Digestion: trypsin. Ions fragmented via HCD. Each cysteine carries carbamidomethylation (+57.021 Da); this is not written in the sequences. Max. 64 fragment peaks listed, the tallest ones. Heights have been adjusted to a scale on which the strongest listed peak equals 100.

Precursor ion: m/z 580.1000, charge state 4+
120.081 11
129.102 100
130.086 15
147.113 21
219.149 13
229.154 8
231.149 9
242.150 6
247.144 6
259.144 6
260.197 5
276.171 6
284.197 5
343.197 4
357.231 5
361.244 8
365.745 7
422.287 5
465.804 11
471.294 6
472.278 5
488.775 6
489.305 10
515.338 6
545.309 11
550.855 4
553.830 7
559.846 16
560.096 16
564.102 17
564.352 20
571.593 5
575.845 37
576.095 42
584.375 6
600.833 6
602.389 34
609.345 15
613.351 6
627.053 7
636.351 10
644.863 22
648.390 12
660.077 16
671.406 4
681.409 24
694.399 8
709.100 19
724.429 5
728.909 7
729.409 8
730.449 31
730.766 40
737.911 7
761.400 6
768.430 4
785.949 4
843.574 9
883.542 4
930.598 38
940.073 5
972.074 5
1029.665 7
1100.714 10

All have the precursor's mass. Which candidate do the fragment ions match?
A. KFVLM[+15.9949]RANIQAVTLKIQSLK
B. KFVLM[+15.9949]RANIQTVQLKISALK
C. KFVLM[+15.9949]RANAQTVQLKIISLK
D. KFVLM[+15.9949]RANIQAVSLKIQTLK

Which one? D, KFVLM[+15.9949]RANIQAVSLKIQTLK.

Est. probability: 99%
What each peak is:
m/z 120.081: Imm-F
m/z 129.102: y1-H2O
m/z 130.086: y1-NH3
m/z 147.113: y1
m/z 219.149: internal-FV-CO
m/z 242.150: internal-IQ
m/z 247.144: internal-FV
m/z 259.144: b2-NH3
m/z 260.197: y2
m/z 276.171: b2
m/z 343.197: internal-IQT
m/z 357.231: b3-H2O
m/z 361.244: y3
m/z 365.745: y6^2+
m/z 422.287: y7^2+
m/z 465.804: y8^2+
m/z 471.294: b4-NH3
m/z 472.278: y4-NH3
m/z 488.775: b8^2+
m/z 489.305: y4
m/z 515.338: y9^2+
m/z 545.309: b9^2+
m/z 550.855: y10^2+
m/z 564.102: parent-CH4SO^4+
m/z 564.352: parent-CH4SO^4+ iso1
m/z 575.845: parent-NH3^4+
m/z 576.095: parent-NH3^4+ iso1
m/z 584.375: y5-H2O
m/z 600.833: b10-NH3^2+
m/z 602.389: y5
m/z 609.345: b10^2+
m/z 636.351: b11-NH3^2+
m/z 644.863: b11^2+
m/z 648.390: y17^3+
m/z 681.409: y18^3+
m/z 694.399: b12^2+
m/z 724.429: b19^3+
m/z 728.909: b13-H2O^2+
m/z 729.409: b13-NH3^2+
m/z 737.911: b13^2+
m/z 785.949: b14-NH3^2+
m/z 843.574: y7
m/z 930.598: y8
m/z 940.073: y17-CH4SO^2+
m/z 972.074: y17^2+
m/z 1029.665: y9
m/z 1100.714: y10